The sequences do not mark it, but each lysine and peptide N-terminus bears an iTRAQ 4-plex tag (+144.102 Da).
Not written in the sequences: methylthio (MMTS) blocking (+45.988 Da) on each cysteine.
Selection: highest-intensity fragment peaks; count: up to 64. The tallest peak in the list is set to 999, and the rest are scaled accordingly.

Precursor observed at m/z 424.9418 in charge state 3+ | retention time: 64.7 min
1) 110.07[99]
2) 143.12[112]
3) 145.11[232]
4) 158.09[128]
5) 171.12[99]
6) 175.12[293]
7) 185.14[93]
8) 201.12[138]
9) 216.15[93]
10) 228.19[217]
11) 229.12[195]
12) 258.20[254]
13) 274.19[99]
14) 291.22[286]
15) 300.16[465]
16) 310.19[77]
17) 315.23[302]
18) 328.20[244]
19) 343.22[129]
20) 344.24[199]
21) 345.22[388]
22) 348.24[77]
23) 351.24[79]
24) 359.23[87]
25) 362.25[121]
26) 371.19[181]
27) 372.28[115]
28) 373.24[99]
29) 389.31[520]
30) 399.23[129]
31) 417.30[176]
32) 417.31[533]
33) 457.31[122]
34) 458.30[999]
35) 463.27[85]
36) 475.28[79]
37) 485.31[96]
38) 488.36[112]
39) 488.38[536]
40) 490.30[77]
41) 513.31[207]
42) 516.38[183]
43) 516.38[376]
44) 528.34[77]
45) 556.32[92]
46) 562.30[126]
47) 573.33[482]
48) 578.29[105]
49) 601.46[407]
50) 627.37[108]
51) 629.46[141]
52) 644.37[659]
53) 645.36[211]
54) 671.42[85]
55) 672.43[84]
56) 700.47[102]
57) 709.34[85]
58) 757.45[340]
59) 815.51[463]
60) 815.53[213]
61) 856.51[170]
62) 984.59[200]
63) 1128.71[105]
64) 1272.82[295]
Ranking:
1. KVLADIAVR (almost certain, 99%)
Precursor mass error: -10.4 ppm
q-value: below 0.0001
Source protein: Large ribosomal subunit protein bL20 (rplT, B5EN54)
Location: 93-101
Protein's organism: Acidithiobacillus ferrooxidans
Observed mass: 1271.804 Da
Residues the ladder does not order: none
Annotated peaks: 158.09 = y1-NH3 | 175.12 = y1 | 201.12 = int DI-CO | 229.12 = int DI | 274.19 = y2 | 300.16 = int LAD | 315.23 = b3++ | 328.20 = y3-NH3 | 345.22 = y3 | 371.19 = int ADIA | 389.31 = a1 | 417.31 = b1 | 458.30 = y4 | 488.38 = a2 | 516.38 = b2 | 573.33 = y5 | 601.46 = a3 | 629.46 = b3 | 644.37 = y6 | 757.45 = y7 | 815.53 = b5 | 856.51 = y8 | 1272.82 = prec

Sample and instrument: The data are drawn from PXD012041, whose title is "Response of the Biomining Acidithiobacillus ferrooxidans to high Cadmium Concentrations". This sample is of Acidithiobacillus ferrooxidans ATCC 53993 origin. Sample conditions: strain: ATCC 53993; material: cells; itraq mix: control (114), adapted to 100 mM CdSO4 (115), 60 min shock in 75 mM CdSO4 (116). Peptides were generated by digestion with trypsin. Note that the instrument was TripleTOF 5600.